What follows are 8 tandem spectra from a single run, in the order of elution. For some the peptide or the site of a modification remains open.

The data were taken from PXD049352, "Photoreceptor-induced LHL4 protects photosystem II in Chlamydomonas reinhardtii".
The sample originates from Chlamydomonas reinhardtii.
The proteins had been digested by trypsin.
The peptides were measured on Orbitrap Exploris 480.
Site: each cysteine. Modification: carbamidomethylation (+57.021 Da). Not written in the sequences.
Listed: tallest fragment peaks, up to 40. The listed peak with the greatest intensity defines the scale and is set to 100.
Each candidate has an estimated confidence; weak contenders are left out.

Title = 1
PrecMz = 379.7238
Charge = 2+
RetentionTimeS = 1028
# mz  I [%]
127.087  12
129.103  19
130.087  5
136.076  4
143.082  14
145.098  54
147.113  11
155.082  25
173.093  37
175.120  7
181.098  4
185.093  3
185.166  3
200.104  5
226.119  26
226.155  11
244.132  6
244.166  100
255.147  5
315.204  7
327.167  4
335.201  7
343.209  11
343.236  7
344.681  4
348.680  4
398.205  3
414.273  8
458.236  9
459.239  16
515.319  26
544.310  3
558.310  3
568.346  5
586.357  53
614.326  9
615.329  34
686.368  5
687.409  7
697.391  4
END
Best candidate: ATATAVPK - very strong
Molecular formula: C33H59N9O11 | Calculated mass: 757.4334 Da | Share of listed intensity explained: 71% | Bonds covered: 7 of 7 | From protein: Carboxypeptidase (CHLRE_17g734900v5, A0A2K3CRC1)
Fragment assignments: 147.113: y1, 244.166: y2, 343.236: y3, 414.273: y4, 515.319: y5, 586.357: y6, 687.409: y7, 173.093: b2, 244.132: b3, 129.103: y1-H2O, 130.087: y1-NH3, 226.155: y2-H2O, 568.346: y6-H2O, 335.201: y7-H2O++, 155.082: b2-H2O, 226.119: b3-H2O, 327.167: b4-H2O, 398.205: b5-H2O, 145.098: a2
Another precursor seems to contribute: AAGVDAPR [z=2] - 143.082: b2, 175.120: y1, 200.104: b3, 343.209: y3, 458.236: y4, 614.326: y6

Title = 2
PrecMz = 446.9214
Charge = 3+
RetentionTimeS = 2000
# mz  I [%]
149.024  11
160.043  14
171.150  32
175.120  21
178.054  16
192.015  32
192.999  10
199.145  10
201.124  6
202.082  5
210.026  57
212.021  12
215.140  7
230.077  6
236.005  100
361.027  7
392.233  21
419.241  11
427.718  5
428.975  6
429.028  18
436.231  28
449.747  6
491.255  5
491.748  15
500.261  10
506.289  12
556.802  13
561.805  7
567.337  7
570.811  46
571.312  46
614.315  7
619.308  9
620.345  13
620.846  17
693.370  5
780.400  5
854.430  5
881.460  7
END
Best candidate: VVELDAQGRPVR - very strong
Molecular formula: C57H99N19O18 | Calculated mass: 1337.7415 Da | Share of listed intensity explained: 37% | Bonds covered: 6 of 11 | From protein: Uncharacterized protein (CHLRE_16g648950v5, A0A2K3CSR5)
Fragment assignments: 175.120: y1, 392.233: y7++, 449.747: y8++, 506.289: y9++, 570.811: y10++, 620.345: y11++, 199.145: b2, 567.337: y5-NH3, 881.460: y8-NH3, 561.805: y10-H2O++, 171.150: a2, 571.312: y10++ isotope, 620.846: y11++ isotope

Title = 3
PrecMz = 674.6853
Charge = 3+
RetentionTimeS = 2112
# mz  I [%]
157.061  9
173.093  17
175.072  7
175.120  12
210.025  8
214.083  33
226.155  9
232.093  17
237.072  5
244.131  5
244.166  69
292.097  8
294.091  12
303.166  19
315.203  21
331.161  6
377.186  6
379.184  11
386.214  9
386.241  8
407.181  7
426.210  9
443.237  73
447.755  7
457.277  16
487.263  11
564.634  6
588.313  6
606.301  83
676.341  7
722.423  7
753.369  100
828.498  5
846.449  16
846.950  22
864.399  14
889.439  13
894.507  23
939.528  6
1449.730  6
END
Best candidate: TAAKAAAPKSSGVEFYGPNR - strong
Molecular formula: C89H140N26O28 | Calculated mass: 2021.0330 Da | Share of listed intensity explained: 59% | Bonds covered: 7 of 19
Fragment assignments: 175.120: y1, 386.214: y3, 443.237: y4, 606.301: y5, 753.369: y6, 377.186: y6++, 173.093: b2, 244.131: b3, 426.210: y4-NH3, 864.399: y7-H2O, 157.061: internal SS-H2O, 175.072: internal SS, 214.083: internal SSG-H2O, 226.155: internal PK, 232.093: internal SSG, 303.166: internal KSS, 331.161: internal SSGV

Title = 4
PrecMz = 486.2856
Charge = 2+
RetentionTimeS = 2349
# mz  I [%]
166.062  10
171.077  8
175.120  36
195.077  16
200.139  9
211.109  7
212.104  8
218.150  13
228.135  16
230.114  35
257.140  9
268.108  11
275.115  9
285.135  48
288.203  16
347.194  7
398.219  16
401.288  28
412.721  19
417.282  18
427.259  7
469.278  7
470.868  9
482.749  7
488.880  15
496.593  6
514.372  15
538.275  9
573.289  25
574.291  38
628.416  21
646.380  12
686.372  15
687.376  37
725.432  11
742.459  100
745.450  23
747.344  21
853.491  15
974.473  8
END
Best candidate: TQNNILIR - very strong
Molecular formula: C41H74N14O13 | Calculated mass: 970.5560 Da | Share of listed intensity explained: 39% | Bonds covered: 6 of 7 | From protein: Photosystem I assembly protein Ycf4 (ycf4, O20030)
Fragment assignments: 175.120: y1, 288.203: y2, 401.288: y3, 514.372: y4, 628.416: y5, 742.459: y6, 230.114: b2, 725.432: y6-NH3, 853.491: y7-NH3, 212.104: b2-H2O
Another precursor seems to contribute: FHLPEAEK [z=2] - 285.135: b2, 347.194: y3, 398.219: b3, 573.289: y5, 686.372: y6

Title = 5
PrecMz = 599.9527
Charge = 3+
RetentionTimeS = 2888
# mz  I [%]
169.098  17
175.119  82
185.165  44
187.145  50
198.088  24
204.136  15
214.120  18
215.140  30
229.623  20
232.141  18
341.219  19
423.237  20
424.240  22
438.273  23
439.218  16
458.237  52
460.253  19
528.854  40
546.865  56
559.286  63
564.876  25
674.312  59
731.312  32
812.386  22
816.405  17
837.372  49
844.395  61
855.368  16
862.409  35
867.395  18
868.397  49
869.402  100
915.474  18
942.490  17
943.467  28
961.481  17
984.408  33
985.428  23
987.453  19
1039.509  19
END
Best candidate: EADGRYGLVYDTPEGR - strong
Molecular formula: C77H116N22O28 | Calculated mass: 1796.8329 Da | Share of listed intensity explained: 39% | Bonds covered: 7 of 15 | From protein: Protoporphyrinogen oxidase (Ppx1, Q9T0P9)
Fragment assignments: 175.119: y1, 232.141: y2, 458.237: y4, 229.623: y4++, 559.286: y5, 674.312: y6, 837.372: y7, 862.409: b8, 961.481: b9, 731.312: b7-H2O, 844.395: b8-H2O, 943.467: b9-H2O

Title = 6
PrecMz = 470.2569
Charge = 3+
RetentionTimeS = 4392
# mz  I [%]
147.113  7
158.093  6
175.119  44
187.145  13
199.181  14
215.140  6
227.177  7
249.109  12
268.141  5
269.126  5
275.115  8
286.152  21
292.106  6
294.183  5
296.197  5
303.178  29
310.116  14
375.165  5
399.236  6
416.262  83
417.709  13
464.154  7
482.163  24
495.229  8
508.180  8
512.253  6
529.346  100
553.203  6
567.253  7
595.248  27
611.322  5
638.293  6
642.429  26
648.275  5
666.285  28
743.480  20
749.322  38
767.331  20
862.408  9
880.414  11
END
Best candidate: GDHGDLATLLIQR - very strong
Molecular formula: C60H101N19O20 | Calculated mass: 1407.7470 Da | Share of listed intensity explained: 86% | Bonds covered: 9 of 12 | From protein: Protein kinase domain-containing protein (CHLRE_12g507750v5, A0A2K3D2U5)
Fragment assignments: 175.119: y1, 303.178: y2, 416.262: y3, 529.346: y4, 642.429: y5, 743.480: y6, 310.116: b3, 482.163: b5, 595.248: b6, 666.285: b7, 767.331: b8, 880.414: b9, 158.093: y1-NH3, 286.152: y2-NH3, 399.236: y3-NH3, 292.106: b3-H2O, 464.154: b5-H2O, 648.275: b7-H2O, 749.322: b8-H2O, 375.165: b8-H2O++, 862.408: b9-H2O, 567.253: a6, 638.293: a7, 187.145: internal TL-CO, 199.181: internal LL-CO, 215.140: internal TL, 227.177: internal LL

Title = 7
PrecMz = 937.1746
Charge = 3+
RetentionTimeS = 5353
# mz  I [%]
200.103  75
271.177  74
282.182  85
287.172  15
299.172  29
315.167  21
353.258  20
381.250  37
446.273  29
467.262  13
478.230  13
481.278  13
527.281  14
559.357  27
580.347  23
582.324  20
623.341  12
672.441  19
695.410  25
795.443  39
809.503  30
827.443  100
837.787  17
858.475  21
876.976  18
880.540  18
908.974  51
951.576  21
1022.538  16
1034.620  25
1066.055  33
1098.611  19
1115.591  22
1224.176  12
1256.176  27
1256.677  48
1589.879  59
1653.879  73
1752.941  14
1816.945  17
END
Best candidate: AAGVPAIVSGGIYPGTSNVM(+15.99)AAHIISIAR - very strong
Molecular formula: C124H205N35O37S | Calculated mass: 2808.4956 Da | Share of listed intensity explained: 86% | Bonds covered: 15 of 28 | From protein: Saccharopine dehydrogenase NADP binding domain-containing protein (CHLRE_16g666050v5, A8JF72)
Fragment assignments: 446.273: y4, 559.357: y5, 672.441: y6, 809.503: y7, 880.540: y8, 951.576: y9, 1098.611: y10, 1653.879: y16, 827.443: y16++, 1816.945: y17, 908.974: y17++, 1022.538: y20++, 1066.055: y21++, 1115.591: y22++, 1256.176: y25++, 200.103: b3, 299.172: b4, 467.262: b6, 580.347: b7, 271.177: y5-H2O++, 1034.620: y10-CH4SO, 1589.879: y16-CH4SO, 795.443: y16-CH4SO++, 1752.941: y17-CH4SO, 876.976: y17-CH4SO++, 1224.176: y25-CH4SO++, 282.182: internal PAI, 315.167: internal SGGI, 381.250: internal VPAI, 1256.677: y25++ isotope

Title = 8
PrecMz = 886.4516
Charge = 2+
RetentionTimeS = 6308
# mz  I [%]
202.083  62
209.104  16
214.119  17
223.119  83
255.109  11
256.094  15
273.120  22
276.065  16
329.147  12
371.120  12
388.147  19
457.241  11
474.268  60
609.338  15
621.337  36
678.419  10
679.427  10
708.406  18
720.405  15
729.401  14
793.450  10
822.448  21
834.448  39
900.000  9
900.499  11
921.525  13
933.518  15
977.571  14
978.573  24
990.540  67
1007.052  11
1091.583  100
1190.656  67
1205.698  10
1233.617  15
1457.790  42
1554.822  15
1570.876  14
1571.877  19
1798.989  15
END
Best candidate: AM(+15.99)SDFNLALDLGFLTK - weak
Fragment assignments: 678.419: y6, 793.450: y7, 977.571: y9